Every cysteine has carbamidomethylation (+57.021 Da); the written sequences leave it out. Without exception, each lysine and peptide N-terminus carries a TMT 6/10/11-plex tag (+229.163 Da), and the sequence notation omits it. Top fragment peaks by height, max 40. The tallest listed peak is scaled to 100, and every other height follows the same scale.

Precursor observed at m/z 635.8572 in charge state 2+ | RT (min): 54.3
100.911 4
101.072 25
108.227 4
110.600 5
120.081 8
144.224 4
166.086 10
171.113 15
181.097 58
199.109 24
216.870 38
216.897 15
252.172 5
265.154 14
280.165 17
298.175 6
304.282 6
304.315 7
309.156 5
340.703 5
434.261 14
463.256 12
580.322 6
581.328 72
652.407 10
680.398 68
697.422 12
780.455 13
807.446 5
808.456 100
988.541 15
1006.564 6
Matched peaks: [(166.086, "y1 +F"), (265.154, "y2 +V"), (463.256, "y4 +PT"), (434.261, "b2 +GF"), (581.328, "b3 +F"), (680.398, "b4 +V"), (808.456, "b5 +Q"), (1006.564, "b7 +PT"), (988.541, "b7-H2O"), (652.407, "a4"), (171.113, "PT-CO internal"), (181.097, "PT-H2O internal"), (199.109, "PT internal"), (280.165, "PTV-H2O internal"), (298.175, "PTV internal"), (101.072, "imm(Q)"), (120.081, "imm(F)")]
Putative IDs:
1) GFFVQPTVF | confident
Elemental formula: C61[13C]4H92N11[15N]O14; Calculated monoisotopic mass: 1269.6960 Da; Error: +3.0 ppm; Share of listed intensity explained: 78%; Cleavages seen: 6 of 8; Peptide ends: one end was not made by the enzyme

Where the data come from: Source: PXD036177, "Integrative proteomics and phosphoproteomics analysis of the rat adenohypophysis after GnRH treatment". Organism: Rattus norvegicus. Conditions of this sample: material: adenohypophysis; multiplexed conditions: negative control and GnRH (gonadorelin) treated. Proteolysis was carried out with trypsin. The spectra come from Q Exactive HF, and fragmentation was by HCD.